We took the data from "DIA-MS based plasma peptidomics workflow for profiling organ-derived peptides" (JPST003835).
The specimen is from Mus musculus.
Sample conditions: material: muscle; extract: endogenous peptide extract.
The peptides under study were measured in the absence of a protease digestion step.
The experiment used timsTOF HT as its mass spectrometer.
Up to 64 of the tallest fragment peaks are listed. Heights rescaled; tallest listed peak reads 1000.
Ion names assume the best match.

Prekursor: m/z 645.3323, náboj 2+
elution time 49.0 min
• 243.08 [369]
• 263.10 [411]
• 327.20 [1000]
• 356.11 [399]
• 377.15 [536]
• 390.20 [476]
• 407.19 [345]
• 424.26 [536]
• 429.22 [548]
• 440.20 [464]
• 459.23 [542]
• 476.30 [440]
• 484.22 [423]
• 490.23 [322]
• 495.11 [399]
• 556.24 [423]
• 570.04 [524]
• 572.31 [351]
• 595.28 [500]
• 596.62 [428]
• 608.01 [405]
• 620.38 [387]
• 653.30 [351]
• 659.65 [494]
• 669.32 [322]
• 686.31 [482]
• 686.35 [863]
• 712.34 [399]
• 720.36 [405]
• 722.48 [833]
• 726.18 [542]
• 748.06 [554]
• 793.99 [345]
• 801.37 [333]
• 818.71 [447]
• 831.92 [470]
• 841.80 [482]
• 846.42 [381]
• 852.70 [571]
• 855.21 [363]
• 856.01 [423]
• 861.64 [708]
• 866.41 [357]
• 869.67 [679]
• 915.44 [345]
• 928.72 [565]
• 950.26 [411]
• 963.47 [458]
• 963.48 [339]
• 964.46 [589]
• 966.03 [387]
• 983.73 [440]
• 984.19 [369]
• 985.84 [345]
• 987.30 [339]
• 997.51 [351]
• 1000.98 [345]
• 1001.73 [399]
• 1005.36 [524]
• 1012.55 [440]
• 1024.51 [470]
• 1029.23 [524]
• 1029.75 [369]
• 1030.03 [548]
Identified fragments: 866.41 = y7, 963.47 = y8, 327.20 = b3, 424.26 = b4, 1012.55 = b9
Plausible peptides:
- NVLPVFDNLMQ (85%)
Mods: none
Mass error: +1.2 ppm
Bonds covered: 3 of 10
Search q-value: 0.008
Observed mass: 1288.650 Da
Order taken from the database: N1-L3, V5-L9, M10-Q11